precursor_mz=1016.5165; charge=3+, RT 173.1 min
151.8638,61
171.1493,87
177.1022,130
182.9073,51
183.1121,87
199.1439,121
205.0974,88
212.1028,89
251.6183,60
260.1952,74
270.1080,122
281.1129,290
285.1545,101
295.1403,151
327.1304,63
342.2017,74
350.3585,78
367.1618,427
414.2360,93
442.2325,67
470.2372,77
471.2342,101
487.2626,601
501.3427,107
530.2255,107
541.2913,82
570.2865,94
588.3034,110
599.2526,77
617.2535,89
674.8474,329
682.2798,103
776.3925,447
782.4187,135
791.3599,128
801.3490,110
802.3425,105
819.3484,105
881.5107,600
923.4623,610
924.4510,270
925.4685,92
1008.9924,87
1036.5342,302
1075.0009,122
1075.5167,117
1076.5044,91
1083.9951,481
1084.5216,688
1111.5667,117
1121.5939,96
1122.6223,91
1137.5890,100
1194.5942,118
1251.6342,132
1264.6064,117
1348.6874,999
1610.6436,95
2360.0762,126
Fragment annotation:
- 487.2626: y5+
- 588.3034: y6+ +T
- 776.3925: y8+ +ST
- 923.4623: y9+ +F
- 1036.5342: y10+ +L
- 1137.5890: y11+ +T
- 1251.6342: y13+ +GG
- 1348.6874: y14+ +P
- 674.8474: y14++
- 199.1439: b2+ +VV
- 881.5107: b9+
- 470.2372: y5-NH3+
- 1075.5167: y22-NH3++
- 171.1493: a2+
- 212.1028: internal PGG
- 270.1080: internal PGD
- 285.1545: internal GVQ
- 367.1618: internal PPGD
- 530.2255: internal PPGDY
- 617.2535: internal PPGDYS
Sequence: VVLGDGVQLPPGDYSTTPGGTLFSTTPGGTR - fairly high, 90%
Mods: none
Calculated mass: 3046.5247 Da
Intensity explained: 52%
Organism: Homo sapiens
Order not shown by the fragments: L3-L9, P10-T17, S24-T25, P27-R31

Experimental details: The sample was sourced from Homo sapiens. Experimental condition: strain: HEK-293; material: cells; method: Q Exactive shotgun LC-MS/MS. The protease used was trypsin. Fragmentation = HCD.